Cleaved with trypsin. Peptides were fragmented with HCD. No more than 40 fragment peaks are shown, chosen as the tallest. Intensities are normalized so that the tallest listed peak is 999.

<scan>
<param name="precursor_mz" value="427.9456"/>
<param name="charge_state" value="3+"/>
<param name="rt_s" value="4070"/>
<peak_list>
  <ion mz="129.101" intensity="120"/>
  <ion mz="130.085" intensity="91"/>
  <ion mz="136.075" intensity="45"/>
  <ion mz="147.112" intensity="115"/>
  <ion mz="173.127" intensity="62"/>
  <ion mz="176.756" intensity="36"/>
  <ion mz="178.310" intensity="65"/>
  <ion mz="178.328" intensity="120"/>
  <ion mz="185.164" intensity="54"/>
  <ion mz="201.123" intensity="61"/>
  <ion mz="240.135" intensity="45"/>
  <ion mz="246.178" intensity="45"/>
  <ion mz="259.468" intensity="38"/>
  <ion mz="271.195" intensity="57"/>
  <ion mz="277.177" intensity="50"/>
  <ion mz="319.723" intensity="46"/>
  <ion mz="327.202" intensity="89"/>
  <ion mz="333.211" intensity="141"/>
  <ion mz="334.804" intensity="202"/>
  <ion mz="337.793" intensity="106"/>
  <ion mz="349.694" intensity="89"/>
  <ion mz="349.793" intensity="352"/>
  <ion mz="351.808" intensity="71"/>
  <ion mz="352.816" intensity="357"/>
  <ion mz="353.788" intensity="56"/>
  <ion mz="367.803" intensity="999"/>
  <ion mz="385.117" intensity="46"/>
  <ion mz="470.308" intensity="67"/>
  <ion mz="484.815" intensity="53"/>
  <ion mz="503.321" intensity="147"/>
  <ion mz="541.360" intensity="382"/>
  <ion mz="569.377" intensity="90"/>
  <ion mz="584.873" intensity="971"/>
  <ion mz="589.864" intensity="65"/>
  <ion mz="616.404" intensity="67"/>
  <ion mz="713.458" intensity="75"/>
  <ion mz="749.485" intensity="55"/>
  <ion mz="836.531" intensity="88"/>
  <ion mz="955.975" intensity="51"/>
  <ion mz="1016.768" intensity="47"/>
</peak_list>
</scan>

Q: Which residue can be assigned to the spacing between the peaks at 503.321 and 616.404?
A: Here the gap is 113.083, a match for leucine or isoleucine (L/I) with its residue mass of 113.084.

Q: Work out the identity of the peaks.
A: y1 147.112; y2 246.178; y3 333.211; y5 503.321; y6 616.404; y7 713.458; y9^2 484.815; y10^2 541.360; y11^2 584.873; b2 201.123; b4 470.308; b5 569.377; y1-H2O 129.101; y1-NH3 130.085; a2 173.127

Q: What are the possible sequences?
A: LSLRVPLAVSVK
Certainty: secure, 99%
Alternatives: none